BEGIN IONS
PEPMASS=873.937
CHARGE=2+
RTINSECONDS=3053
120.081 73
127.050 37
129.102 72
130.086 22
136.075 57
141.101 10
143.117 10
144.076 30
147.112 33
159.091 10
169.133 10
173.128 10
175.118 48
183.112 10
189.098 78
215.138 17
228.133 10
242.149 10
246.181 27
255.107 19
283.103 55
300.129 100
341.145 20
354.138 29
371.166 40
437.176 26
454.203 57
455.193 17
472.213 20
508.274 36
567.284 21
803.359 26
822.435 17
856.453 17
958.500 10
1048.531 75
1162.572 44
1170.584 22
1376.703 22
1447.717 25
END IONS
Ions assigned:
147.112,y1
246.181,y2
508.274,y4
822.435,y7
1048.531,y9
1162.572,y10
1376.703,y12
300.129,b2
371.166,b3
472.213,b4
129.102,y1-H2O
130.086,y1-NH3
283.103,b2-NH3
354.138,b3-NH3
454.203,b4-H2O
567.284,b5-H2O
144.076,a1
215.138,TI internal
228.133,IN internal
341.145,NPE internal
120.081,immonium F
Top candidate: [+57.0215]-NQATINPENTVFDVK [favoured]
Observed mass: 1745.859 Da

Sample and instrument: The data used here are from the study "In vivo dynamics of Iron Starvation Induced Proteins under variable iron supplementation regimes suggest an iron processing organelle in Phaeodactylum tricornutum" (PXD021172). The sample analysed here came from Phaeodactylum tricornutum. Recorded for this sample: material: cells. Proteins were cut into peptides with trypsin. The spectra were recorded on Q Exactive Plus.